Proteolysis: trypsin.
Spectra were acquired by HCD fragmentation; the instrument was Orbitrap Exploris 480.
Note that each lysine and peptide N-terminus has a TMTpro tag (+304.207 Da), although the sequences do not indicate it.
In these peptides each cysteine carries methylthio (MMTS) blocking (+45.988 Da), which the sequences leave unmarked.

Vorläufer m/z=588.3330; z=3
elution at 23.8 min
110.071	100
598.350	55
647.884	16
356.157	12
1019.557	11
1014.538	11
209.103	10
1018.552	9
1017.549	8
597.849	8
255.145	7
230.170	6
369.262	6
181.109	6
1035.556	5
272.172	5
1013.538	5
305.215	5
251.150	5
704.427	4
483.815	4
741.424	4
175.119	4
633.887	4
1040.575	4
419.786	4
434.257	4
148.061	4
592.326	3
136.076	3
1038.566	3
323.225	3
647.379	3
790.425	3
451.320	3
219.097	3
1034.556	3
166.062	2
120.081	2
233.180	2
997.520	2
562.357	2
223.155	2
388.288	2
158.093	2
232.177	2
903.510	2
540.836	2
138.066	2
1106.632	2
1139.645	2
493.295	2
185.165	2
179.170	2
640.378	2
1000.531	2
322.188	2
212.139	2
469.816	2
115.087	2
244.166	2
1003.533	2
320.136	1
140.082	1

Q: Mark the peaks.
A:
148.06,y1
219.10,y2
356.16,y3
369.26,b1++
419.79,b2++
483.82,b3++
540.84,b4++
598.35,b5++
647.88,b6++
704.43,b7++
181.11,HA-CO internal
209.10,HA internal
223.16,LH-CO internal
251.15,LH internal
322.19,LHA internal
110.07,Imm-H
305.22,whole tag

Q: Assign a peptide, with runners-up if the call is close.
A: KTQNDVLHAE (secure)

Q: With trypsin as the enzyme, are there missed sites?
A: Yes, 1; the enzyme did not cut after K1.

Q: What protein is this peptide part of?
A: Radixin (RDX, P35241), residues 544 to 553.